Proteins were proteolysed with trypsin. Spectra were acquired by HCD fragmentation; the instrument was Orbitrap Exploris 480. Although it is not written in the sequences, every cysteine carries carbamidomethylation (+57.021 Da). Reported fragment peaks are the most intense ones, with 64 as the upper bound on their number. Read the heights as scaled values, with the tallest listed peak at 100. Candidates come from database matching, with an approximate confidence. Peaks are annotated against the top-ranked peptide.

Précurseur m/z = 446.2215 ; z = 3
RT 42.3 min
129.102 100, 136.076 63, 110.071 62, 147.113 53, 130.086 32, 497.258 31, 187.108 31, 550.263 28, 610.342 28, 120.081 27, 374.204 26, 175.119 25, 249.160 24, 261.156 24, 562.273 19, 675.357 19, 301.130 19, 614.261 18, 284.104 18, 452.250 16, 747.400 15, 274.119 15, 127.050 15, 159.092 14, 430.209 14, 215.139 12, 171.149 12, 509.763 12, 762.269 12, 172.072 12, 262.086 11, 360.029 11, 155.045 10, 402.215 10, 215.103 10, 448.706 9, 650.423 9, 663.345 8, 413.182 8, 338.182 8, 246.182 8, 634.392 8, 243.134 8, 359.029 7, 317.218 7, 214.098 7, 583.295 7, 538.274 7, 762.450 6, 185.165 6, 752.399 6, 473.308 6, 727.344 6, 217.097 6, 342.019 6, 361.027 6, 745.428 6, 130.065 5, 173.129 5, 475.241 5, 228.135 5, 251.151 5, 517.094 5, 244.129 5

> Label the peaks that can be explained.
175.119 y1+, 497.258 y4+, 610.342 y5+, 747.400 y6+, 374.204 y6++, 452.250 y8++, 509.763 y9++, 583.295 y10++, 172.072 b2+, 155.045 b2-NH3+, 301.130 b3-H2O+, 110.071 immonium H, 120.081 immonium F

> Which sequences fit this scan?
GNFDGVHLGHQR
Confidence: 0.99
Lower-ranked matches: none

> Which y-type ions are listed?
y1, y4, y5, y6, y8, y9 and y10.

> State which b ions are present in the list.
b2.

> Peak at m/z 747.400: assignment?
m/z 747.400 = y6+; the last 6 residues (HLGHQR), charge 1+.